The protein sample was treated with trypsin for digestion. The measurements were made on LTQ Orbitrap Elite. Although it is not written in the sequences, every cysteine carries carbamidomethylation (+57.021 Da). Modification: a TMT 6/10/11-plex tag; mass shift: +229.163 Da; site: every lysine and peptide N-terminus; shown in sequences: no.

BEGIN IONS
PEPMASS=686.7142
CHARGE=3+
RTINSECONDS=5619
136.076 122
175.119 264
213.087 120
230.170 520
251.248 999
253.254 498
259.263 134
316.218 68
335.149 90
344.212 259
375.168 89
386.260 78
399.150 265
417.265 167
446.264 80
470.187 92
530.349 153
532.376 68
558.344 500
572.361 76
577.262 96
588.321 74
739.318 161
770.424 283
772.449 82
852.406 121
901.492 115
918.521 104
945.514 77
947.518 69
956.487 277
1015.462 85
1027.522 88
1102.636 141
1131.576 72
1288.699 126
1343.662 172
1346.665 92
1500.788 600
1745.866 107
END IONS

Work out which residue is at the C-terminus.
Arginine, i.e. R.

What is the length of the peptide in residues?
Its length is 14 residues.

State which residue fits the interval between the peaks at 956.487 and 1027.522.
A residue mass of 71.037, that of alanine (A), matches the observed gap of 71.035.

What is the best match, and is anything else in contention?
1) NTLPDADAIEQEKR, 0.99

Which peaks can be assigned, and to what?
y11 (1500.788), whole tag (230.170), b3 (558.344), b5 (770.424), b7 (956.487), internal-PDAD (399.150), y1 (175.119), b1 (344.212), a2 (417.265), a3 (530.349), y7 (1102.636), y9 (1288.699), internal-PD (213.087), y5-NH3 (901.492), y5 (918.521), internal-PDADA (470.187), b8 (1027.522), y4-NH3 (772.449), y2 (532.376), a1 (316.218)

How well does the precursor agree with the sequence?
That is an error of +2.4 ppm, since the calculated m/z is 686.7126.

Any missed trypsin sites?
Count: 1. Location: after K13.

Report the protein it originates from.
Thymosin beta (MGAL_10B004180, A0A8B6DFA7), residues 111 to 124; it is shared, with other genes numbering 1.